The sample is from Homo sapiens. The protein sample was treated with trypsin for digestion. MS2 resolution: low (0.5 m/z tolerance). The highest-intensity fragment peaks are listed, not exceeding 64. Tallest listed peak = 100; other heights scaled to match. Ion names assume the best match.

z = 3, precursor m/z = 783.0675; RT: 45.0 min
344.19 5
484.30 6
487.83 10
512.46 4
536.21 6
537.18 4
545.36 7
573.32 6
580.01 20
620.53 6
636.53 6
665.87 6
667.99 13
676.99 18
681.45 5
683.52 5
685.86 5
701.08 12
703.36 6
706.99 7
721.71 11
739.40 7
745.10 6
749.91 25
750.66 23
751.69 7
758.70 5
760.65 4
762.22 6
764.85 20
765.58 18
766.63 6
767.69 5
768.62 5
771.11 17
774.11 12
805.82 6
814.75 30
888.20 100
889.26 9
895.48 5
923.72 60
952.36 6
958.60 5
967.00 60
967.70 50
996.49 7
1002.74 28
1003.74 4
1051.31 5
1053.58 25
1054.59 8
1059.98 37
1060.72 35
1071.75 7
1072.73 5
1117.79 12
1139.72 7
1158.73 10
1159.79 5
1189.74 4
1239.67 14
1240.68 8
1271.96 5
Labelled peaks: 487.83 is y8²⁺; 1071.75 is y9; 1158.73 is y10; 580.01 is y10²⁺; 636.53 is y11²⁺; 685.86 is y12²⁺; 721.71 is y13²⁺; 749.91 is y14²⁺; 814.75 is y15²⁺; 888.20 is y16²⁺; 923.72 is y17²⁺; 967.00 is y18²⁺; 1002.74 is y19²⁺; 1059.98 is y20²⁺; 1117.79 is y21²⁺; 344.19 is b3; 573.32 is b6; 1189.74 is b12; 1053.58 is y9-H2O; 676.99 is y12-H2O²⁺; 484.30 is b5-H2O; 703.36 is b7-NH3; 1054.59 is y9-H2O 13C; 1072.73 is y9 13C; 1159.79 is y10 13C
Best match: LDN[Deamidated]ASAFQ[Deamidated]GAVISPHYDSLLVK
Assignment confidence: 95%
Calculated mass: 2346.1743 Da
Mass error: +2.7 ppm
Intensity explained: 57%
Order taken from the database: H15-K22